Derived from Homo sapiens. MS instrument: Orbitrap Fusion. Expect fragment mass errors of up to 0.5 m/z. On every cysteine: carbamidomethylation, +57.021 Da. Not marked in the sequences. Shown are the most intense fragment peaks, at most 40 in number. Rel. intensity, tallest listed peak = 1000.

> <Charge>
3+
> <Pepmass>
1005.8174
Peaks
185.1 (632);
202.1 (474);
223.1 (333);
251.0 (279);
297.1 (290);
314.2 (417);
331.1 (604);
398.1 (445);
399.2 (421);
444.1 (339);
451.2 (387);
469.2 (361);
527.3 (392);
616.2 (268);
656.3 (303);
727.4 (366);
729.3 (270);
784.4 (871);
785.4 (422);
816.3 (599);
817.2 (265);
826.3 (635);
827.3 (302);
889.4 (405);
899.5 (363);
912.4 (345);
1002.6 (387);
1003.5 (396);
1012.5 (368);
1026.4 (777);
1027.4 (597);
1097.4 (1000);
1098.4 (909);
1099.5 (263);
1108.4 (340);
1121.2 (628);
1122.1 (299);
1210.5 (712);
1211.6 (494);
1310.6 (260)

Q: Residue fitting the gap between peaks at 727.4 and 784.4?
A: The gap equals 57.0 and corresponds to glycine (G), which has a residue mass of 57.0.

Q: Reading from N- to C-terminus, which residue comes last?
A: Arginine, symbol R.

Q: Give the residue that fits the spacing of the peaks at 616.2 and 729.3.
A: The residue mass of leucine or isoleucine (L/I) is 113.1, which matches the gap of 113.1.

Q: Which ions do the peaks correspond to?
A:
185.1 y1
314.2 y2
527.3 y4
656.3 y5
727.4 y6
784.4 y7
912.4 y8
1026.4 y9
1097.4 y10
1210.5 y11
251.0 b2
398.1 b3
469.2 b4
616.2 b5
729.3 b6
297.1 y2-NH3
451.2 b4-H2O
223.1 a2
785.4 y7 iso1
1027.4 y9 iso1
1211.6 y11 iso1

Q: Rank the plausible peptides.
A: SYFAFLQTVTGSGMSEVIANQGAENVER(+10.01)
Conf.: 99%
Also possible: none found

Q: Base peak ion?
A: The m/z 1097.4 peak is y10, meaning the last 10 residues (ANQGAENVER), charge 1+.